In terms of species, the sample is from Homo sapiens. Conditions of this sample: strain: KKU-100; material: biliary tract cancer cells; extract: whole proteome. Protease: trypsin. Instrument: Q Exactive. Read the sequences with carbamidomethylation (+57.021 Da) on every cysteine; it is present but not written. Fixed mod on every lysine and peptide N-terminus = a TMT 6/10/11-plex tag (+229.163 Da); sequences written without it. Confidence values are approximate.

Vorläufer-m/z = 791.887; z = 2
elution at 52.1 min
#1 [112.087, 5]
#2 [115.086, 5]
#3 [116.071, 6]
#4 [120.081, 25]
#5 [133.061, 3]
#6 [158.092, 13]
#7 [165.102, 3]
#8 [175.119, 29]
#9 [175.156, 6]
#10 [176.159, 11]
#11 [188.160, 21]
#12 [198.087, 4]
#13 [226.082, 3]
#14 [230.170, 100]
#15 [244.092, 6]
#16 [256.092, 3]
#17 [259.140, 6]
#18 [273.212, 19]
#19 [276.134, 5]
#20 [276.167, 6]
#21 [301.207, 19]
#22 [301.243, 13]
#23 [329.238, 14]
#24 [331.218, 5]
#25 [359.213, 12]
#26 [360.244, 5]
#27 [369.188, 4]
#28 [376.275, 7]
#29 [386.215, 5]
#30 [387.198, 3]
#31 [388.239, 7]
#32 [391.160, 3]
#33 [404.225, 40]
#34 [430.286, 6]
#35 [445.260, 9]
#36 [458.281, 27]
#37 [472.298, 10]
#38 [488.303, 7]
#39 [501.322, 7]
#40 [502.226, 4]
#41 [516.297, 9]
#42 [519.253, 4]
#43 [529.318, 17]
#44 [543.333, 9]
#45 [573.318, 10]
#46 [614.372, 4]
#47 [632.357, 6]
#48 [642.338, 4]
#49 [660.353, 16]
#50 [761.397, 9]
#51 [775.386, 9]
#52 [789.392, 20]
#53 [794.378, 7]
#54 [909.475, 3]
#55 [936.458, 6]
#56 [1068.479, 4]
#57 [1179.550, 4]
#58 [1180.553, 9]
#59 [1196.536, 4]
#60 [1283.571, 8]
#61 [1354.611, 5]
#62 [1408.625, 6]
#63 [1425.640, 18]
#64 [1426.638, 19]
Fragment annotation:
- 175.119: y1
- 276.167: y2
- 404.225: y3
- 519.253: y4
- 794.378: y6
- 301.207: b1
- 388.239: b2
- 445.260: b3
- 516.297: b4
- 573.318: b5
- 660.353: b6
- 789.392: b7
- 936.458: b8
- 1179.550: b10
- 158.092: y1-NH3
- 259.140: y2-NH3
- 386.215: y3-H2O
- 387.198: y3-NH3
- 502.226: y4-NH3
- 642.338: b6-H2O
- 273.212: a1
- 360.244: a2
- 488.303: a4
- 632.357: a6
- 761.397: a7
- 391.160: int. FQD
- 112.087: imm R-NH3
- 120.081: imm F
- 230.170: cleaved tag
What it could be:
* ASGAGSEFQDQTR: secure, 99%
Molecular formula: C62[13C]4H104N19[15N]O25 | Intensity explained: 57% | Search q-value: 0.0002 | Protein match: Nucleolar MIF4G domain-containing protein 1 (NOM1, Q5C9Z4) | Location: 532-544 | Organism: Homo sapiens | Residues the ladder does not order: none